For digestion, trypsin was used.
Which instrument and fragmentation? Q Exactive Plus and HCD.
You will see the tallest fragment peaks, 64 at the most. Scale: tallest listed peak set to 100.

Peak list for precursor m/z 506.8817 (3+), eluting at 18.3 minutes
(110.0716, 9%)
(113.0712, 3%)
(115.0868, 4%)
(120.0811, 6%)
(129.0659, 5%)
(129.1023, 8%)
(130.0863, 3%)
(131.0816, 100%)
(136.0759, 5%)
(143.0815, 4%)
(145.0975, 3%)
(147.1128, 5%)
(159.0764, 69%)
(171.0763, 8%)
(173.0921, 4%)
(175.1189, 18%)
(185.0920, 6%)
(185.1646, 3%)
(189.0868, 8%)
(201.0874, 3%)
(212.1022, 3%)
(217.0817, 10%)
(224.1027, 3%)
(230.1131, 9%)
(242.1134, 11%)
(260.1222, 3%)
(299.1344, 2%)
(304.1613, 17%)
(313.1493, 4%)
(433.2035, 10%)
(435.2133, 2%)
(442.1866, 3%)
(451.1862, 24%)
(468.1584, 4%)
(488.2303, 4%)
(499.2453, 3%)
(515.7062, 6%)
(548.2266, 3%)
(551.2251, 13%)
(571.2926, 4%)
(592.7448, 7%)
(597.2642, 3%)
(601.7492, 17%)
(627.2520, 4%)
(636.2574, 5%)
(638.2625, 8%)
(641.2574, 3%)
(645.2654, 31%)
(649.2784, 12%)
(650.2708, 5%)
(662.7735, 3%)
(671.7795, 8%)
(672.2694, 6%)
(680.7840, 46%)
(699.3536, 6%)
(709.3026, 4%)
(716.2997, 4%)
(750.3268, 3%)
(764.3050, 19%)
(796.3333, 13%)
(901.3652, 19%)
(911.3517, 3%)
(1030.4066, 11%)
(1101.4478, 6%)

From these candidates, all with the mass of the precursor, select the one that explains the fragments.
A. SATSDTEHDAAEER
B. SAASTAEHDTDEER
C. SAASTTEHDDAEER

Answer B: SAASTAEHDTDEER. Matches among the b and y ions: 7 for A, 18 for B and 11 for C.

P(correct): 99%
Peak labels: 110.07 is imm(H) | 115.09 is int AA-28 | 131.08 is a2 | 143.08 is int AA | 145.10 is int TA-28 | 159.08 is b2 | 171.08 is int ST-18 | 173.09 is int TA | 175.12 is y1 | 189.09 is int ST | 201.09 is int AE | 212.10 is b3-18 | 217.08 is int DT | 230.11 is b3 | 242.11 is int AST-18 | 260.12 is int AST | 299.13 is b4-18 | 304.16 is y2 | 433.20 is y3 | 451.19 is y7(2+) | 515.71 is y8(2+) | 548.23 is y4 | 551.23 is y9(2+) | 592.74 is y10-18(2+) | 601.75 is y10(2+) | 636.26 is y11-18(2+) | 645.27 is y11(2+) | 649.28 is y5 | 671.78 is y12-18(2+) | 672.27 is y12-17(2+) | 680.78 is y12(2+) | 716.30 is y13(2+) | 764.31 is y6 | 901.37 is y7 | 1030.41 is y8 | 1101.45 is y9